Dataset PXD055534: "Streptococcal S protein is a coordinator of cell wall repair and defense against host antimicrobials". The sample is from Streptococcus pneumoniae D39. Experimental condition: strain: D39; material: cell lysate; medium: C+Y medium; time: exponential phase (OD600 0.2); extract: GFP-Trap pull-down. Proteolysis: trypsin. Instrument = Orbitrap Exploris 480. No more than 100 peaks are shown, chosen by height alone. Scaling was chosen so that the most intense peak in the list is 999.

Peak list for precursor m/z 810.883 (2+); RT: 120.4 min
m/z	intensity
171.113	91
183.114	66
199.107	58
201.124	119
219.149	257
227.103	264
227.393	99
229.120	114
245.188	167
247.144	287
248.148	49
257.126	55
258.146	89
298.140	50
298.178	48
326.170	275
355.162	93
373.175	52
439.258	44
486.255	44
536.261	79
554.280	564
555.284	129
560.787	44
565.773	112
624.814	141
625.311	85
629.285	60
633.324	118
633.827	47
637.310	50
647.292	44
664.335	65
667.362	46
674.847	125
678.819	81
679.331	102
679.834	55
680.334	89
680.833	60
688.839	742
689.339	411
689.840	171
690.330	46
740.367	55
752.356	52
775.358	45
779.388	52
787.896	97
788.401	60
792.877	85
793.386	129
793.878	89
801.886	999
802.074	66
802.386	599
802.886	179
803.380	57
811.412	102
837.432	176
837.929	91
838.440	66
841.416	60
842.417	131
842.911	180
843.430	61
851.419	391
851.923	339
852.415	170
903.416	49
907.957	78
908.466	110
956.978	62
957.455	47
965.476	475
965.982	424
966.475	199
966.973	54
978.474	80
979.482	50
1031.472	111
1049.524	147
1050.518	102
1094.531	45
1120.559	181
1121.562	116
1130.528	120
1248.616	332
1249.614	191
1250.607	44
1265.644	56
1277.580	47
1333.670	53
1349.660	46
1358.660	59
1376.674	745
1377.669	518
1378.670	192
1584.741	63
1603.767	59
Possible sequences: {"VFVGAEHTHAAQQPE": "probable, 90%"}
Matched intensity: 50%; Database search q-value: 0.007; From protein: Large ribosomal subunit protein uL13 (rplM, A0A0H2ZMT8); Location: 126-140; Cleavage: one end was not made by the enzyme; Stretches of unproven order: V1-F2, V3-H7, P14-E15
Identified fragments:
373.18  y3
247.14  b2
740.37  b7
841.42  b8
978.47  b9
1049.52  b10
1120.56  b11
560.79  b11++
1248.62  b12
624.81  b12++
1376.67  b13
688.84  b13++
227.10  y2-H2O
355.16  y3-H2O
629.29  y12-H2O++
678.82  y13-H2O++
752.36  y14-H2O++
1358.66  b13-H2O
219.15  a2
801.89  p-H2O++
257.13  int(QQ)
248.15  b2 isotope
625.31  b12++ isotope
689.34  b13++ isotope
689.84  b13++ 2nd isotope
802.39  p-H2O++ isotope
802.89  p-H2O++ 2nd isotope
803.38  p-H2O++ 3rd isotope
979.48  b9 isotope
1121.56  b11 isotope
1249.61  b12 isotope
1250.61  b12 2nd isotope
1377.67  b13 isotope
1378.67  b13 2nd isotope